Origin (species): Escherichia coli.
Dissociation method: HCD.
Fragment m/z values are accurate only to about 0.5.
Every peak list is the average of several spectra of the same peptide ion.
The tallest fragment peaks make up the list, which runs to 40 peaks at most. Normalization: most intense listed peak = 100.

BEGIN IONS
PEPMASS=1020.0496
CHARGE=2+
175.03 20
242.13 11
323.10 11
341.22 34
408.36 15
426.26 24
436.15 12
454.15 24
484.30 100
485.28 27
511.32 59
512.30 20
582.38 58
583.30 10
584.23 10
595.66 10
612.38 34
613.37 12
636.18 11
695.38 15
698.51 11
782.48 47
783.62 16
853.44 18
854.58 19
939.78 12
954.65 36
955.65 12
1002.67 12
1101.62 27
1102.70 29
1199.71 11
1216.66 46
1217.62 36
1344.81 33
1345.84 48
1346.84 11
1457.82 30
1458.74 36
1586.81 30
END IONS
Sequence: Q(pyro)QTIGALQDFTAGLQPVLR (99%)
Modifications: cyclisation to pyroglutamate on Q1; Formula: C91H147N25O28; Cleavages seen: 13 of 18; Protein: DNA mismatch repair protein MutS (mutS, P23909); Protein positions: 325-343; Protein's organism: Escherichia coli; Order not shown by the fragments: Q1-T3, G13-L14, P16-L18
Labelled peaks:
* 175.03 = y1
* 323.10 = b3-H2O
* 341.22 = b3
* 426.26 = a4
* 436.15 = b4-H2O
* 454.15 = b4
* 484.30 = y4
* 485.28 = y4+i
* 511.32 = b5
* 512.30 = b5+i
* 582.38 = b6
* 583.30 = b6+i
* 612.38 = y5
* 613.37 = y5+i
* 695.38 = b7
* 782.48 = y7
* 783.62 = y7+i
* 853.44 = y8
* 954.65 = y9
* 955.65 = y9+i
* 1101.62 = y10
* 1199.71 = y11-NH3
* 1216.66 = y11
* 1217.62 = y11+i
* 1344.81 = y12
* 1457.82 = y13